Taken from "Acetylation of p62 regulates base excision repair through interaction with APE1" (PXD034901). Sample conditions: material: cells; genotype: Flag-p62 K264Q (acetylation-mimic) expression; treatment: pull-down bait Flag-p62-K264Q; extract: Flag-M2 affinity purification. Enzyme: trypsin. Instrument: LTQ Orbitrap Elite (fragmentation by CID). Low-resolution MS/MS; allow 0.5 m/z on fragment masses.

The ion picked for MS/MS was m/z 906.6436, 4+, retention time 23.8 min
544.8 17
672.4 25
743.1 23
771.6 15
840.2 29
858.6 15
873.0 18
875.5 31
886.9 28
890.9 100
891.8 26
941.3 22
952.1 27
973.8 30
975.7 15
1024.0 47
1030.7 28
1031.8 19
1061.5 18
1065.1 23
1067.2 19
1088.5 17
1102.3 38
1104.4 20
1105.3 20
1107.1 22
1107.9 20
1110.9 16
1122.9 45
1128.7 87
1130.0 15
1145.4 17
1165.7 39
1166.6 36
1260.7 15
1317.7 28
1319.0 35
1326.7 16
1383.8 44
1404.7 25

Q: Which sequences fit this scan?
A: KIALESEGRPEEQM(+15.99)ESDNC(+57.02)SGGDDDWTHLSSK, confident

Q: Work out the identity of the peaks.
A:
y9^2: 544.8
y6: 672.4
b7: 771.6
y7: 858.6
y17^2: 941.3
y25^3: 952.1
b17^2 or y8: 973.8
y27^3: 1024.0
b18^2: 1030.7
y28^3: 1067.2
y9: 1088.5
b19^2: 1110.9
y11: 1260.7
y12: 1317.7
b25^2: 1383.8
y13: 1404.7

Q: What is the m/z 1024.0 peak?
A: The peak at m/z 1024.0 belongs to y27^3, i.e. the last 27 residues (SEGRPEEQMESDNCSGGDDDWTHLSSK), charge 3+.

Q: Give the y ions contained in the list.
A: y6, y7, y9, y11, y12, y13, y17, y25, y27 and y28.